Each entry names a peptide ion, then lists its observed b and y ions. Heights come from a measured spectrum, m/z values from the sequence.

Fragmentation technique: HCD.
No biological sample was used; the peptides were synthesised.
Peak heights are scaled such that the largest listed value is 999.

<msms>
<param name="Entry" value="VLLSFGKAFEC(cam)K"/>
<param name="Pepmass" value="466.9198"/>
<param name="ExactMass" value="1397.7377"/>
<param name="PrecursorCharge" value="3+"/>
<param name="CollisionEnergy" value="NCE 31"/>
<moz>537.26 593.80 839.41 307.14 493.74 654.29 213.16 1073.51 583.25 986.48 650.34 420.21 147.11 782.39 436.19 391.70 292.13 326.24 1186.59</moz>
<rel_int>999 829 639 559 539 539 490 370 280 280 260 210 140 140 110 60 30 20 20</rel_int>
<ann>"y9²⁺" "y10²⁺" "y7" "y2" "y8²⁺" "y5" "b2" "y9" "y4" "y8" "y11²⁺" "y7²⁺" "y1" "y6" "y3" "y6²⁺" "y4²⁺" "b3" "y10"</ann>
</msms>

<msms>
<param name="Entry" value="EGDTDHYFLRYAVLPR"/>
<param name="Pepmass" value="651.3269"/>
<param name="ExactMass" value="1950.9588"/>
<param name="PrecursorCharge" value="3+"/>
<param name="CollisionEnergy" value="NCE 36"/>
<moz>649.37 717.90 567.84 775.42 555.36 825.94 175.12 494.31 484.32 272.17 883.45 911.97 437.77 385.26 655.23 187.07 734.83 818.30 302.10</moz>
<rel_int>999 899 549 310 170 170 160 160 140 130 110 100 90 80 40 30 30 20 10</rel_int>
<ann>"y10²⁺" "y11²⁺" "y9²⁺" "y12²⁺" "y5" "y13²⁺" "y1" "y8²⁺" "y4" "y2" "y14²⁺" "y15²⁺" "y7²⁺" "y3" "b6" "b2" "b12²⁺" "b7" "b3"</ann>
</msms>

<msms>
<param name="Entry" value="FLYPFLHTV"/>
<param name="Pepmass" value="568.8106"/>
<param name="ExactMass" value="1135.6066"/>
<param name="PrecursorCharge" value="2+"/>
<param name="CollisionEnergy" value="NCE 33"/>
<moz>261.16 713.40 356.19 357.20 876.46 495.28 469.28 616.35 110.07 438.73 219.13 521.28 424.22 989.55</moz>
<rel_int>999 789 569 410 400 290 150 150 130 90 70 60 30 30</rel_int>
<ann>"b2" "y6" "y3" "y6²⁺" "y7" "y8²⁺" "y4" "y5" "H immonium" "y7²⁺" "y2" "b4" "b3" "y8"</ann>
</msms>

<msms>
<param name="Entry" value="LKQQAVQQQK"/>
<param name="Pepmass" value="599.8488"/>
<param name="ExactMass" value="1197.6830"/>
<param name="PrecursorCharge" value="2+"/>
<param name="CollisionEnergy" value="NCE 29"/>
<moz>957.51 543.31 242.19 829.45 531.29 370.24 701.39 668.41 147.11 630.36 479.26 275.17 796.47</moz>
<rel_int>999 689 669 609 390 370 330 190 170 150 140 110 110</rel_int>
<ann>"y8" "y9²⁺" "b2" "y7" "y4" "b3" "y6" "b6" "y1" "y5" "y8²⁺" "y2" "b7"</ann>
</msms>

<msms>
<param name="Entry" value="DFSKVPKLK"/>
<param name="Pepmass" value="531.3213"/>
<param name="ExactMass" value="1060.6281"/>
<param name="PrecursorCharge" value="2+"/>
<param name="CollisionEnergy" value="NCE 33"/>
<moz>485.34 147.11 799.54 584.41 260.20 577.30 263.10 400.27 473.81 712.51 478.23 915.53 350.13 388.29 458.27 356.76 674.35 802.45</moz>
<rel_int>999 539 400 390 350 340 260 220 200 190 120 90 60 60 50 40 20 20</rel_int>
<ann>"y4" "y1" "y7" "y5" "y2" "b5" "b2" "y7²⁺" "y8²⁺" "y6" "b4" "b8" "b3" "y3" "b8²⁺" "y6²⁺" "b6" "b7"</ann>
</msms>

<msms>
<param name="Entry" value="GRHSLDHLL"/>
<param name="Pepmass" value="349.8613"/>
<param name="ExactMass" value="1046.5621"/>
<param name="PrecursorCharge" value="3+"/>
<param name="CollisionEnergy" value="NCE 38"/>
<moz>666.33 214.13 438.22 351.19 132.10 551.30 333.67 176.10 219.61 402.20 245.19 276.16 803.39</moz>
<rel_int>999 470 290 230 220 190 140 130 90 80 30 20 20</rel_int>
<ann>"b6" "b2" "b4" "b3" "y1" "b5" "b6²⁺" "b3²⁺" "b4²⁺" "b7²⁺" "y2" "b5²⁺" "b7"</ann>
</msms>

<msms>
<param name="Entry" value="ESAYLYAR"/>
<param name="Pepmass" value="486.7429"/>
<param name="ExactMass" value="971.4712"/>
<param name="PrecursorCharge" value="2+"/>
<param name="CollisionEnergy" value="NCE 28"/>
<moz>522.30 409.22 685.37 756.40 246.16 175.12 343.19 843.44 288.12 217.08 261.66 451.18</moz>
<rel_int>999 949 490 330 230 110 80 80 70 60 10 10</rel_int>
<ann>"y4" "y3" "y5" "y6" "y2" "y1" "y5²⁺" "y7" "b3" "b2" "y4²⁺" "b4"</ann>
</msms>